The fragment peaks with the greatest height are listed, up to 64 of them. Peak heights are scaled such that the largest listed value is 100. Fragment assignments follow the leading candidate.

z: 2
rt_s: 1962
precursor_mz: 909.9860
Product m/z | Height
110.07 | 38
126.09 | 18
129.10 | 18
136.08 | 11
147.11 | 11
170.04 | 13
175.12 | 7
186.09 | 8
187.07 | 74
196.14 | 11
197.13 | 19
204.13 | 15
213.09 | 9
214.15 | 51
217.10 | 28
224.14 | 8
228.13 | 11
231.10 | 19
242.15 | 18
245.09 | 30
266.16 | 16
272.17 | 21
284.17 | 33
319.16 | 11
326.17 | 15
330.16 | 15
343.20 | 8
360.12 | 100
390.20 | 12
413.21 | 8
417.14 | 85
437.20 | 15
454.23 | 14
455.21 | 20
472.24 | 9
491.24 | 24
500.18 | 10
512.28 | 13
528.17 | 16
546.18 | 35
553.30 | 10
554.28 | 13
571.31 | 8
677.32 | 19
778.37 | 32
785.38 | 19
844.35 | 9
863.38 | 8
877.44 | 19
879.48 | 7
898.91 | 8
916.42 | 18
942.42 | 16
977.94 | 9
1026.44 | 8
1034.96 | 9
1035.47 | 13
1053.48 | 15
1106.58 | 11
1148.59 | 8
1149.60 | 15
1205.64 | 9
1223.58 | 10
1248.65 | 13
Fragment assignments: {"147.11": "y1 +K", "204.13": "y2 +G", "319.16": "y3 +D", "390.20": "y4 +A", "491.24": "y5 +T", "677.32": "y6 +W", "778.37": "y7 +T", "877.44": "y8 +V", "1149.60": "y10 +TK[+43.0058]", "1248.65": "y11 +V", "242.15": "b2 +QI", "343.20": "b3 +T", "472.24": "b4 +E", "571.31": "b5 +V", "129.10": "y1-H2O", "224.14": "b2-H2O", "326.17": "b3-NH3", "454.23": "b4-H2O", "455.21": "b4-NH3", "553.30": "b5-H2O", "554.28": "b5-NH3", "214.15": "a2", "330.16": "int TEV"}
Likeliest peptide: QITEVVTK[+43.0058]VTWTADGK
Probability: 0.90
Modified residues: carbamylation on K8; Formula: C80H131N21O27; Calculated mass: 1817.9523 Da; Bond coverage: 13 of 15; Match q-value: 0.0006; Organism: Streptomyces coelicolor; Order not shown by the fragments: Q1-I2, T7-K8

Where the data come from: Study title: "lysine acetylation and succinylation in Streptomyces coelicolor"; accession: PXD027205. The sample analysed here came from Streptomyces coelicolor. Conditions of this sample: strain: M145; material: mycelium cells; medium: TSB with 50 mM glucose; time: log phase, 2 days. Digestion protease: trypsin. Precursors were fragmented using HCD; instrument: Q Exactive HF-X.